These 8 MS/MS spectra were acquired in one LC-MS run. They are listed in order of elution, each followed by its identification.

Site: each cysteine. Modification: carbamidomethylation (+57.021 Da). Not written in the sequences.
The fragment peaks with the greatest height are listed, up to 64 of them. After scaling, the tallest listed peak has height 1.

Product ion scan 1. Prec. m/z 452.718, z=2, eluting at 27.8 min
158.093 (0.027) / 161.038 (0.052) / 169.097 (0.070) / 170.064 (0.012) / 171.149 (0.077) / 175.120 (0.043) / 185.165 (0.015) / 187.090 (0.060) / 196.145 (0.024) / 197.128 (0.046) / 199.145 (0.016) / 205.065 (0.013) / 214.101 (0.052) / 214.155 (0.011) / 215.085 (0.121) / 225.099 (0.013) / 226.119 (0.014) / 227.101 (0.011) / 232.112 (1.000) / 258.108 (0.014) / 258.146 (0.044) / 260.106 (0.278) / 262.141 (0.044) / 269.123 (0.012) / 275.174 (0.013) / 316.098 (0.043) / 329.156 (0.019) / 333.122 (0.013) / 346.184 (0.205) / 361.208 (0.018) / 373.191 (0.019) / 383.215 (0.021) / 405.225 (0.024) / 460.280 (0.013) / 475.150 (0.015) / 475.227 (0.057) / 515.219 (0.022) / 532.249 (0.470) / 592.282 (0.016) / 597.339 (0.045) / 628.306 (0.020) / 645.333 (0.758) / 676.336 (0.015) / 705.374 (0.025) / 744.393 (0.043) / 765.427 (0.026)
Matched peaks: y1 +R (175.120), y4 +GGG (346.184), y5 +E (475.227), y6 +G (532.249), y7 +L (645.333), b2 +CV (260.106), b3 +L (373.191), y1-NH3 (158.093), y4-NH3 (329.156), y6-NH3 (515.219), y7-NH3 (628.306), a2 (232.112)
Sequence: CVLGEGGGR (near certain, 99%)

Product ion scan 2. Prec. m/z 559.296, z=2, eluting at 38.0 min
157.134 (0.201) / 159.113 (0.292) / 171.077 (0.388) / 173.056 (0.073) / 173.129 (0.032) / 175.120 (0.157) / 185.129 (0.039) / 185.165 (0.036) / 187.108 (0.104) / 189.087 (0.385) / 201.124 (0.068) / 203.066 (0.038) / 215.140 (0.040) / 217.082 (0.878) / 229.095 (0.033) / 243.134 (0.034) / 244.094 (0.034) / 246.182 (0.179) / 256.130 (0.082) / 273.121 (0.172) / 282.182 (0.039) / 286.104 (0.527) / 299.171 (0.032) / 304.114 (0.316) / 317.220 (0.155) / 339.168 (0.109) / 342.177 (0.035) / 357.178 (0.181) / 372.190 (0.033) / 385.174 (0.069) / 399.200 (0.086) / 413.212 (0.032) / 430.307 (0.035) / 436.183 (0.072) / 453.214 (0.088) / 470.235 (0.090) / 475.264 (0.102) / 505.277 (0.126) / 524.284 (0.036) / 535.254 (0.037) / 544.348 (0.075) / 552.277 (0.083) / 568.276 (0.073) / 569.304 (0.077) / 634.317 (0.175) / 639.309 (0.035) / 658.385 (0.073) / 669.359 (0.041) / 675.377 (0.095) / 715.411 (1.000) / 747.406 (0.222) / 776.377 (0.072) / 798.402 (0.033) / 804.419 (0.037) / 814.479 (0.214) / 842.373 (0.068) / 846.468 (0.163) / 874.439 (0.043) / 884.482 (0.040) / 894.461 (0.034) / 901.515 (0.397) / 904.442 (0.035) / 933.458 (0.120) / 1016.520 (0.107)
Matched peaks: y2 +VK (246.182), y3 +A (317.220), y4 +L (430.307), y5 +N (544.348), y6 +N (658.385), y7 +G (715.411), y8 +V (814.479), y9 +S (901.515), b2 +TD (217.082), b3 +S (304.114), y9-NH3 (884.482), b3-H2O (286.104), b4-H2O (385.174), a2 (189.087), internal LA-CO (157.134), internal SV-CO (159.113), internal LA (185.129), internal SV (187.108), internal DS (203.066), internal NN (229.095), internal NLA (299.171), internal NNL (342.177), internal GNNL (399.200), internal NNLA (413.212)
Sequence: TDSVGNNLAVK (near certain, 99%)
Apparently also in the isolation window: SGQVLEVSGSR (2+), giving y1 (175.120), b3 (273.121), b4 (372.190), y5 (505.277), y6 (634.317), y8 (846.468)

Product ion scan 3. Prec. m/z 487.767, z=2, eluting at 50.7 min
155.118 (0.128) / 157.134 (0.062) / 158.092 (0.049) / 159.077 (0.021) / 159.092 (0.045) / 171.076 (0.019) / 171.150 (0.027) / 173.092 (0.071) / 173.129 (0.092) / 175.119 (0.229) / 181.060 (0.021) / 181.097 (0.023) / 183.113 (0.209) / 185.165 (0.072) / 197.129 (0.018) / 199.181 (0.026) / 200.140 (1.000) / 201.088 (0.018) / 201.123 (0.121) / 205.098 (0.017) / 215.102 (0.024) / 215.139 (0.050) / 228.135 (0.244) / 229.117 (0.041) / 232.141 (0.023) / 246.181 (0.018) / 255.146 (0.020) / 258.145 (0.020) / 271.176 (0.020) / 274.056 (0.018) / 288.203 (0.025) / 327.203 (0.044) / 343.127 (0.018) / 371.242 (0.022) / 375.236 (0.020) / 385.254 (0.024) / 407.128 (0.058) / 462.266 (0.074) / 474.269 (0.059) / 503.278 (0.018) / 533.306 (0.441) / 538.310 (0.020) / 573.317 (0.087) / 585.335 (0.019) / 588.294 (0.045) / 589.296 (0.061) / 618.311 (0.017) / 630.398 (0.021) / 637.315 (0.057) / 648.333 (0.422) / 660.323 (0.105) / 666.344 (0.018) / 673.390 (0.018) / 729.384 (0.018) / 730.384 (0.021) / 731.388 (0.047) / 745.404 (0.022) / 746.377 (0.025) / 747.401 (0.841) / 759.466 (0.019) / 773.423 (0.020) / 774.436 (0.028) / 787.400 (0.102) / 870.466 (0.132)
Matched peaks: y1 +R (175.119), y2 +L (288.203), y3 +S (375.236), y4 +S (462.266), y5 +A (533.306), y6 +D (648.333), y7 +V (747.401), b2 +NI (228.135), b3 +V (327.203), y1-NH3 (158.092), y2-NH3 (271.176), y7-H2O (729.384), a2 (200.140), internal AS (159.077), internal SL-CO (173.129), internal SL-H2O (183.113), internal SL (201.123), internal VD (215.102)
Sequence: NIVDASSLR (near certain, 99%)

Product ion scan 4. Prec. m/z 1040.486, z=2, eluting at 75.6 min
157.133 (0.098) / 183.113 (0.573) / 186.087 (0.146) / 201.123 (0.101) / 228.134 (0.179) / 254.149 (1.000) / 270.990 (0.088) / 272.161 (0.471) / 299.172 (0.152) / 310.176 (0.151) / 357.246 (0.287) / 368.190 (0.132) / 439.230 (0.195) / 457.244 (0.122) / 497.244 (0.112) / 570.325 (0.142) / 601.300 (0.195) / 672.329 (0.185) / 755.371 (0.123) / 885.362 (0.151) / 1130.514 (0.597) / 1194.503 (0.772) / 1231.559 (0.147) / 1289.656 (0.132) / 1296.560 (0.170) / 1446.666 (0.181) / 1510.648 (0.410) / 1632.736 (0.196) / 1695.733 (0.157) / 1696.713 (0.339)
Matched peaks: y2 +YK (310.176), y4 +YQ (601.300), y5 +A (672.329), y13 (1510.648), y15 +NA (1695.733), b2 +LS (201.123), b3 +A (272.161), b6 +INA (570.325), y6-CH4SO (755.371), y9-CH4SO (1130.514), y10-CH4SO (1231.559), b2-H2O (183.113), b3-H2O (254.149), internal NA (186.087), internal IN (228.134), internal AIN (299.172)
Sequence: LSAINAGSATPDYM[Oxidation]AYQYK (very likely, 90%)

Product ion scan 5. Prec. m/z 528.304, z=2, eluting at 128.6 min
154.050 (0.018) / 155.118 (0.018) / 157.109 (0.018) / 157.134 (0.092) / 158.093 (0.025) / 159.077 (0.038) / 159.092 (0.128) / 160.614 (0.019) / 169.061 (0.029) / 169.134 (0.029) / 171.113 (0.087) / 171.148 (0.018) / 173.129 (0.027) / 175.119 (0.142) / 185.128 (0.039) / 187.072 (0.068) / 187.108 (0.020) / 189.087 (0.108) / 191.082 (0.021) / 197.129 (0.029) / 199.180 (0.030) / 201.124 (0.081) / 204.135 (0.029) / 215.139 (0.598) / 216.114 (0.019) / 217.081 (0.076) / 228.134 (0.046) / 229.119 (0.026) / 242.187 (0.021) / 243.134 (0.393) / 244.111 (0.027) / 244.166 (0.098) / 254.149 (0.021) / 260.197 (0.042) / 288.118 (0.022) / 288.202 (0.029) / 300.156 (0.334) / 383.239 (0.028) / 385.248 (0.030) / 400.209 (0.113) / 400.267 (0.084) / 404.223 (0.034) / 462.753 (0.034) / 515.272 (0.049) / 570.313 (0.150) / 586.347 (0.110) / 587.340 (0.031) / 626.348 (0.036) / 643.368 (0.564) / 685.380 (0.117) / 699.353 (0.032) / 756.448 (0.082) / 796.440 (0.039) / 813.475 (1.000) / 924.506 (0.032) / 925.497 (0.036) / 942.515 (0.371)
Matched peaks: y2 +PK (244.166), y3 +R (400.267), y4 +W (586.347), y5 +G (643.368), y6 +L (756.448), y7 +G (813.475), y8 +E (942.515), b2 +IE (243.134), b3 +G (300.156), y3-NH3 (383.239), y7-NH3 (796.440), y8-H2O (924.506), y8-NH3 (925.497), y8-H2O(2+) (462.753), a2 (215.139), internal EG-CO (159.077), internal EG-H2O (169.061), internal GL (171.113), internal EG (187.072), internal GLG (228.134), internal GWR (400.209), W immonium (159.092)
Sequence: IEGLGWRPK (near certain, 99%)

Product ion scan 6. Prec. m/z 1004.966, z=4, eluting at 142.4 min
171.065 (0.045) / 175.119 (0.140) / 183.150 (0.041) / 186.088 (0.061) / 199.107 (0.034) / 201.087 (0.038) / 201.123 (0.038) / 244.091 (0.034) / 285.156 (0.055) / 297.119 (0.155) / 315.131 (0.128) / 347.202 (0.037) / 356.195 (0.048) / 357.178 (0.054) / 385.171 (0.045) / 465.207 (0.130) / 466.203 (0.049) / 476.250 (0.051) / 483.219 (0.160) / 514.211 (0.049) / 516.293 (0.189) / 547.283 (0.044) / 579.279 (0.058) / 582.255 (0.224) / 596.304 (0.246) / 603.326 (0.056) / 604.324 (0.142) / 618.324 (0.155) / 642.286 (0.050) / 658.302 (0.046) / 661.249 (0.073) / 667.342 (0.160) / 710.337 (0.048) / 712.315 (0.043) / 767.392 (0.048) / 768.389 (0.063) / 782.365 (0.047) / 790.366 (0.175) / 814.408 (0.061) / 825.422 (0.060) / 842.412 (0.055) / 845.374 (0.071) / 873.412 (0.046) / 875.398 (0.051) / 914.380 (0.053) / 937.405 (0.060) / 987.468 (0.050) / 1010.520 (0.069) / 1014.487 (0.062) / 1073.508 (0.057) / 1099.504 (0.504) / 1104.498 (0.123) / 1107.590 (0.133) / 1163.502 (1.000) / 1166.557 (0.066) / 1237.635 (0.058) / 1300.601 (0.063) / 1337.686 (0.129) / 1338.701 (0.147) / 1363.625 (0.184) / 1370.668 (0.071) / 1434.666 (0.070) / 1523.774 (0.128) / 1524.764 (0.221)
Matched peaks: y1 +R (175.119), y3 +AT (347.202), y4 +E (476.250), y5 +A (547.283), y6 +A (618.324), y8 +GD (790.366), y9 +M[Oxidation] (937.405), y11 +PE (1163.502), y11(2+) (582.255), y13 +SI (1363.625), y14 +A (1434.666), y21(2+) (1104.498), b2 +EA (201.087), b3 +N (315.131), b5 +PA (483.219), b6 +L (596.304), b7 +A (667.342), b8 +T (768.389), b10 +EL (1010.520), y9-CH4SO (873.412), y11-CH4SO (1099.504), b3-H2O (297.119), b5-H2O (465.207), b6-NH3 (579.279), internal AN (186.088), internal TP (199.107), internal VT (201.123), internal EN (244.091), internal NAV (285.156), internal NAVA (356.195), internal LEN (357.178), internal PSAE (385.171), internal PSAEE (514.211), internal PSAEEM[Oxidation] (661.249)
Sequence: EANPALATELENAVADVTPSAEEM[Oxidation]LASIPEM[Oxidation]GDAAEATR (very likely, 90%)

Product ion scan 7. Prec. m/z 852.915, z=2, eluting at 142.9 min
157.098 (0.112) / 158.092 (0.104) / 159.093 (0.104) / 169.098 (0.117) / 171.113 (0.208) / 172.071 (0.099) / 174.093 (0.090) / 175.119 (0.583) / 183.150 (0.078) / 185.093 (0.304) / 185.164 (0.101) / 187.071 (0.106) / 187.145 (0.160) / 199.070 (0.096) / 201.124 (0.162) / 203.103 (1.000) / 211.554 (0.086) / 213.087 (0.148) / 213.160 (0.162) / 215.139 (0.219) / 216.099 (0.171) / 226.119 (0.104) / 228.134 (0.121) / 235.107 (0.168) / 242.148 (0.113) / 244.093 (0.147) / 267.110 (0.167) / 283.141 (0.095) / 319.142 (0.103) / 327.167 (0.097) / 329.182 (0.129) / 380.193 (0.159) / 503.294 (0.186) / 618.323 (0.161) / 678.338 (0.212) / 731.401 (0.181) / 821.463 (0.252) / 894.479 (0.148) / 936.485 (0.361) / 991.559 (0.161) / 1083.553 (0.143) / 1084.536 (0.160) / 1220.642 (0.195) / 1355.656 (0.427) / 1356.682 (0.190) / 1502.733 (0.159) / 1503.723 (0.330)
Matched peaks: y2 +SP (203.103), b7 (821.463), b8 +D (936.485), b9 +F (1083.553), b12 +TNG (1355.656), b12(2+) (678.338), b13 +F (1502.733), y2-H2O (185.093), internal NGF (319.142), internal LHE (380.193)
Sequence: KLHEIAEDFTNGFSP (very likely, 90%)

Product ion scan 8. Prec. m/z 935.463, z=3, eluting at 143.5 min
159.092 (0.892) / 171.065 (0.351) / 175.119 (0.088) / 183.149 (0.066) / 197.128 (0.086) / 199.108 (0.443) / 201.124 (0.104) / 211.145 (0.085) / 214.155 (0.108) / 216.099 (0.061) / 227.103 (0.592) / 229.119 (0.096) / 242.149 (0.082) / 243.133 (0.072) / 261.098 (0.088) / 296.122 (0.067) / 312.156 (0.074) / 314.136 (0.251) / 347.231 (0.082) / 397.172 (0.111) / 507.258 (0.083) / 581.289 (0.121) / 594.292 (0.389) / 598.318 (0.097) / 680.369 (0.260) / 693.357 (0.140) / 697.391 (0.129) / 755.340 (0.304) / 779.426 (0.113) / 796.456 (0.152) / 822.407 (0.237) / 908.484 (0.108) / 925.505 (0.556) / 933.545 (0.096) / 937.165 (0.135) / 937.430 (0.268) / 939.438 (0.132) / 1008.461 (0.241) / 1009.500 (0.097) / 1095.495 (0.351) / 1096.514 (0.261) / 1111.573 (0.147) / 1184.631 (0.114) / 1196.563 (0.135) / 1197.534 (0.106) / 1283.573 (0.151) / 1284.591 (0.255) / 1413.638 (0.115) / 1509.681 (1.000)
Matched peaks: y3 +TVK (347.231), y4 +C (507.258), y5 +S (594.292), y6 +V (693.357), y7 +E (822.407), y8 +D (937.430), y9 +A (1008.461), y10 +S (1095.495), y11 +T (1196.563), y12 +S (1283.573), y14 +PE (1509.681), y14(2+) (755.340), b2 +QL (242.149), b5 +IDQ (598.318), b6 +V (697.391), b7 +V (796.456), b8 +E (925.505), b9 +W (1111.573), b5-NH3 (581.289), b6-NH3 (680.369), b7-NH3 (779.426), b8-NH3 (908.484), a2 (214.155), internal LP-CO (183.149), internal PE-CO (199.108), internal TV (201.124), internal LP (211.145), internal PE (227.103), internal ID (229.119), internal PES-H2O (296.122), internal PES (314.136), W immonium (159.092)
Sequence: QLIDQVVEWALPESTSADEVSCTVK (near certain, 99%)

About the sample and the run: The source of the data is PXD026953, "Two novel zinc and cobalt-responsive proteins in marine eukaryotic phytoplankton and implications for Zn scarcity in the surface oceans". The study asks how marine diatoms respond at the proteome level to scarce zinc and cobalt, and identifies two Zn/Co responsive proteins (ZCRP-A and ZCRP-B). In this dataset, Thalassiosira pseudonana cultures grown with added zinc (no cobalt) or with a range of added cobalt (no zinc) were analysed by label-free global proteomics. Log-phase biomass pooled from duplicate cultures; SDS/HEPES lysis, DTT/iodoacetamide, magnetic bead (SP3-like) cleanup, overnight trypsin digestion; reverse-phase LC-MS/MS on a Q Exactive, technical triplicate injections, spectral counting. Conditions of this sample: organism: Thalassiosira pseudonana; strain: CCMP1335; material: whole cells; treatment: cobalt added (no zinc); time: log phase; medium: EDTA-buffered trace metal seawater medium. The protease used was trypsin. Run on Q Exactive.